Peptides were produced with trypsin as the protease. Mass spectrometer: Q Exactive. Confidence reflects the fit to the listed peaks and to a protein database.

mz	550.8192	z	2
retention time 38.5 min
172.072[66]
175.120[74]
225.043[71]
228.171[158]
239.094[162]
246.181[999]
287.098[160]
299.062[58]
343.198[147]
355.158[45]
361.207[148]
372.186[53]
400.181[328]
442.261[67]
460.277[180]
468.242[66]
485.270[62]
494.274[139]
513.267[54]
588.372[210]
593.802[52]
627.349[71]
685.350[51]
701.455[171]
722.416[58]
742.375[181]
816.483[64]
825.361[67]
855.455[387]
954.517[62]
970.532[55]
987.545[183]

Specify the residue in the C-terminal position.
K, lysine.

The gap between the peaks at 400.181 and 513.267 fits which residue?
It works out to 113.086, which fits leucine or isoleucine (L/I) (residue mass 113.084).

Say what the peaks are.
y2 +VK: 246.181
y3 +D: 361.207
y4 +V: 460.277
y5 +K: 588.372
y6 +L: 701.455
y7 +D: 816.483
y9 +GN: 987.545
y9^2+: 494.274
b4: 400.181
b5 +L: 513.267
b8 +KVD: 855.455
b9 +V: 954.517
y2-18: 228.171
y3-18: 343.198
y4-18: 442.261
y9-18^2+: 485.270
b7-18: 722.416
a4: 372.186
int(GN): 172.072
int(GND): 287.098

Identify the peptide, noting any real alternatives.
LGNDLKVDVK
Assignment confidence: confident
Close rivals: none found

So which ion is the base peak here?
The ion observed at m/z 246.181 is y2. It represents the last 2 residues (VK), charge 1+.

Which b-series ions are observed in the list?
b4, b5, b8 and b9.

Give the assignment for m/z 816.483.
m/z 816.483 is labelled y7, which refers to the last 7 residues (DLKVDVK), charge 1+.

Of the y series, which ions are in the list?
y2, y3, y4, y5, y6, y7 and y9.